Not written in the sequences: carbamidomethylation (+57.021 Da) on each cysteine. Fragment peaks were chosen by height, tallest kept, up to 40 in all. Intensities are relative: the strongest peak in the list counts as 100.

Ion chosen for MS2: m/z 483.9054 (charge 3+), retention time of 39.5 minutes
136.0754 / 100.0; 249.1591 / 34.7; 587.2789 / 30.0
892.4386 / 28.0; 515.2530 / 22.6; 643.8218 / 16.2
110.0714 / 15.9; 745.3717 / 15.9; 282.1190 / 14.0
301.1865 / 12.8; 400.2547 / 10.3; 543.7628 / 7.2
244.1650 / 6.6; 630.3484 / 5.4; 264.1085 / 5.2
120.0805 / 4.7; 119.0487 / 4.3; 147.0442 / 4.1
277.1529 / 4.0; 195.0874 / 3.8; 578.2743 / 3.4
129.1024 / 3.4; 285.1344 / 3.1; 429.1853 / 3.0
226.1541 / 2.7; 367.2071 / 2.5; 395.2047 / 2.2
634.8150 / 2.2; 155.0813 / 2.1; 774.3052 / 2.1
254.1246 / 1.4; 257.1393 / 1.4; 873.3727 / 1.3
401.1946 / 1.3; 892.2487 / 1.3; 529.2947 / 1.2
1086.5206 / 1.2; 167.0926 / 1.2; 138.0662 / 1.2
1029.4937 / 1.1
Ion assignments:
* 244.1650 = y2 +PK
* 301.1865 = y3 +G
* 400.2547 = y4 +V
* 529.2947 = y5 +E
* 630.3484 = y6 +T
* 745.3717 = y7 +D
* 892.4386 = y8 +F
* 1029.4937 = y9 +H
* 515.2530 = y9²⁺
* 1086.5206 = y10 +G
* 543.7628 = y10²⁺
* 587.2789 = y11²⁺ +S
* 643.8218 = y12²⁺ +L
* 277.1529 = b2 +YL
* 129.1024 = y1-H2O
* 226.1541 = y2-H2O
* 578.2743 = y11-H2O²⁺
* 634.8150 = y12-H2O²⁺
* 249.1591 = a2
* 155.0813 = int GP
* 167.0926 = int GH-CO
* 195.0874 = int GH
* 257.1393 = int HF-CO
* 264.1085 = int SGH-H2O
* 282.1190 = int SGH
* 285.1344 = int HF
* 395.2047 = int LSGH
* 429.1853 = int SGHF
* 110.0714 = imm. H
* 120.0805 = imm. F
* 136.0754 = imm. Y
Candidate: YLSGHFDTEVGPK (very high, 99%)
Mods: none
Chemical formula: C66H96N16O21
Calculated monoisotopic mass: 1448.6936 Da
Explained intensity: 95%
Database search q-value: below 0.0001
From protein: Enolase-phosphatase E1 (A0A7M7Q3N3)
Protein positions: 175-187
Organism: Nasonia vitripennis
Observed mass: 1448.694 Da

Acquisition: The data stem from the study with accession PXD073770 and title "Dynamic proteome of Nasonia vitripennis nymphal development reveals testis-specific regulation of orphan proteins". Origin (species): Nasonia vitripennis. Cleaved with trypsin. Which instrument? Q Exactive HF.